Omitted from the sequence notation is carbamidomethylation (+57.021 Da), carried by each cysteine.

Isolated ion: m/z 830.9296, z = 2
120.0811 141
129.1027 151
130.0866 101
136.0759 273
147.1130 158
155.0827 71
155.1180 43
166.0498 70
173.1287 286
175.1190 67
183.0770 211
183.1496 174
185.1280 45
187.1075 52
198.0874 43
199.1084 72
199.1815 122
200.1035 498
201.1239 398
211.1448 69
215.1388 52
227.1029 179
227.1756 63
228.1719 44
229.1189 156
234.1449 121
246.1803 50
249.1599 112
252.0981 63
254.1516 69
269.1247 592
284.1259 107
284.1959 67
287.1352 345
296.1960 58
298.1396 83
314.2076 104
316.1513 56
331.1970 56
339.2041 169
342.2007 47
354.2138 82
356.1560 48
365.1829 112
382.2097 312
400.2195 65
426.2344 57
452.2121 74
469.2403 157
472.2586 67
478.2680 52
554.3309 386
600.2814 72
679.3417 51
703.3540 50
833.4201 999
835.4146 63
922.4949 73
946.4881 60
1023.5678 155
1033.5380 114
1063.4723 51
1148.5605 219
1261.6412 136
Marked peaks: 129.1027 (y1-18); 130.0866 (y1-17); 147.1130 (y1); 155.0827 (int. PG); 173.1287 (int. SI-28); 183.0770 (b2-17); 183.1496 (int. LP-28); 199.1815 (int. II-28); 200.1035 (b2); 201.1239 (int. SI); 211.1448 (int. LP); 227.1756 (int. II); 229.1189 (int. ID); 234.1449 (y2); 269.1247 (b3-18); 287.1352 (b3); 296.1960 (int. SII-18); 298.1396 (int. IDS-18); 314.2076 (int. SII); 316.1513 (int. IDS); 342.2007 (int. IID); 356.1560 (int. PGSN); 365.1829 (y3); 382.2097 (b4-18); 400.2195 (b4); 469.2403 (int. PGSNL); 478.2680 (y4); 600.2814 (int. PGSNLM); 679.3417 (y6); 833.4201 (y8); 1033.5380 (y10); 1148.5605 (y11); 1261.6412 (y12)
Peptide matches:
1. AQSIIDSLPGSNLMSK	very high
Molecular formula: C70H121N19O25S
Mass error: -3.3 ppm
Explained intensity: 68%
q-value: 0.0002
Organism: Sordaria macrospora
Precursor neutral mass: 1659.845 Da
Residues whose order the peaks leave open: A1-Q2, S7-L8, P9-G10, S11-N12

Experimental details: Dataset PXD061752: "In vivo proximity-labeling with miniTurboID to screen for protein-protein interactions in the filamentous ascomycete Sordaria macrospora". This sample is of Sordaria macrospora origin. Sample conditions: material: mycelium, biotin affinity-enriched proteins; medium: Biomalt maize medium. Cleaved with trypsin. Tandem mass spectra were obtained on Q Exactive HF. Charge deconvolution was applied to those fragments whose charge was readable.